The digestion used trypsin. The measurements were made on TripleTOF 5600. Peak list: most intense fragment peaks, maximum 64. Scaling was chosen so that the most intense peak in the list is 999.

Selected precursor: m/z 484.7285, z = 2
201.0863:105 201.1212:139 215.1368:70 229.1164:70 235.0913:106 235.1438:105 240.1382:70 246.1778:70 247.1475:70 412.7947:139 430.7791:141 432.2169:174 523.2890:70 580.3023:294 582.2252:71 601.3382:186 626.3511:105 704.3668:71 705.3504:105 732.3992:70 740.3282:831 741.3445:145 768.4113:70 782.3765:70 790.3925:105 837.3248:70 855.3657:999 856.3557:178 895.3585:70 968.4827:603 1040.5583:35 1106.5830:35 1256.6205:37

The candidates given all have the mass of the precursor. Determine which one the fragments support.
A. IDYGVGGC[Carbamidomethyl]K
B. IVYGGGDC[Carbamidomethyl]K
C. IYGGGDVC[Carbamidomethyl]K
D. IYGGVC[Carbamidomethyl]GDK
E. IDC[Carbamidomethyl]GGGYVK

Pick E, IDC[Carbamidomethyl]GGGYVK. Count of matched b and y ions: 3 for A, 1 for B, 1 for C, 1 for D and 6 for E.

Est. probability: 0.99
Ion assignments: 201.1212 is a2; 229.1164 is b2; 246.1778 is y2; 523.2890 is y5; 580.3023 is y6; 740.3282 is y7; 855.3657 is y8